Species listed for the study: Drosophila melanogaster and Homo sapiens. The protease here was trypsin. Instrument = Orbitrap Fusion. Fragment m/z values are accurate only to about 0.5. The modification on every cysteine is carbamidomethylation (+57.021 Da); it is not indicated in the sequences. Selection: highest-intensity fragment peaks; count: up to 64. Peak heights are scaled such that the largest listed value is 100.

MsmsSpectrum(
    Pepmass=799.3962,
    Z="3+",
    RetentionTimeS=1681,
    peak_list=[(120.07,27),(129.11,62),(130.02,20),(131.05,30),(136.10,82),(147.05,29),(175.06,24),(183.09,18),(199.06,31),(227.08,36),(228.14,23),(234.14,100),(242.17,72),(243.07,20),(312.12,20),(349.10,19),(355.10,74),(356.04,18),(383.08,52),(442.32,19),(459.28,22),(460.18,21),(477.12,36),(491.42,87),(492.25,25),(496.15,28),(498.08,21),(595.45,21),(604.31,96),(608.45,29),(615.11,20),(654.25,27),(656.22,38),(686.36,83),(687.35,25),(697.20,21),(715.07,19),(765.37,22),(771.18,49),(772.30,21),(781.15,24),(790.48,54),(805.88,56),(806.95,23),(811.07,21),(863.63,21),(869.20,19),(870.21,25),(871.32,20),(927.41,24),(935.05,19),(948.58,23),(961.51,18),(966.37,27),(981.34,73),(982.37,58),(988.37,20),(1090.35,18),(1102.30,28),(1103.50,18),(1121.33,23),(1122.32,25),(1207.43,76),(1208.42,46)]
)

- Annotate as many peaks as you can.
  136.10 Imm-Y, 175.06 y1+, 242.17 b2+, 312.12 y2+, 355.10 b3+, 356.04 b3+ 13C, 491.42 y9++, 498.08 y4+, 595.45 b11++ or y11-H2O++, 604.31 y11++, 654.25 y12++ or b6-H2O+, 656.22 y6+, 771.18 y7+, 772.30 y7+ 13C, 927.41 b9+, 981.34 y9+, 982.37 y9+ 13C, 1090.35 b10+, 1207.43 y11+, 1208.42 y11+ 13C

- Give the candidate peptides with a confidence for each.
  LQLSDDVVGYVPEPLDASGEHR
Assignment confidence: 0.99